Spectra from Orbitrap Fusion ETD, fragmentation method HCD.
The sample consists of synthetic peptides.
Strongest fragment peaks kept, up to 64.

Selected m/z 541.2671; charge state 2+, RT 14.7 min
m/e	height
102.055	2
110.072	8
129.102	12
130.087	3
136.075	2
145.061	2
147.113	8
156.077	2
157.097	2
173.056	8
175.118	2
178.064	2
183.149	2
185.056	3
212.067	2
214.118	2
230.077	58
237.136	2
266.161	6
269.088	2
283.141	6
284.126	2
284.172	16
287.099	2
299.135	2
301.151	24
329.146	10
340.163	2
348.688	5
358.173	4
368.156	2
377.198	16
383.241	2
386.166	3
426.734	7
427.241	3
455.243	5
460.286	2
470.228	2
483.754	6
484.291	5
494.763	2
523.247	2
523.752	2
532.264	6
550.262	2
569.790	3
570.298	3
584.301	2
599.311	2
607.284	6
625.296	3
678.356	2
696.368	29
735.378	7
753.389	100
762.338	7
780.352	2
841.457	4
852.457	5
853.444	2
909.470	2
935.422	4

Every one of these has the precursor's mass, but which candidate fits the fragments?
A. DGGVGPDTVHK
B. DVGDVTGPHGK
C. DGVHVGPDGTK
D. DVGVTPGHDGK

Best fit: A

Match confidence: very strong, 99%
Peak identities:
m/z 110.072: H immonium
m/z 129.102: y1-H2O
m/z 130.087: y1-NH3
m/z 145.061: a2
m/z 147.113: y1
m/z 157.097: GV internal
m/z 173.056: b2
m/z 212.067: b3-H2O
m/z 214.118: GGV internal
m/z 230.077: b3
m/z 237.136: VH internal
m/z 266.161: y2-H2O
m/z 284.172: y2
m/z 301.151: a4
m/z 329.146: b4
m/z 348.688: y6 2+
m/z 358.173: a5
m/z 368.156: b5-H2O
m/z 377.198: y7 2+
m/z 383.241: y3
m/z 386.166: b5
m/z 426.734: y8 2+
m/z 427.241: y8 2+ 13C
m/z 455.243: y9 2+
m/z 483.754: y10 2+
m/z 484.291: y4
m/z 532.264: prec-H2O 2+
m/z 550.262: PDTVH internal
m/z 599.311: y5
m/z 678.356: y6-H2O
m/z 696.368: y6
m/z 735.378: y7-H2O
m/z 753.389: y7
m/z 780.352: b9-H2O
m/z 852.457: y8
m/z 935.422: b10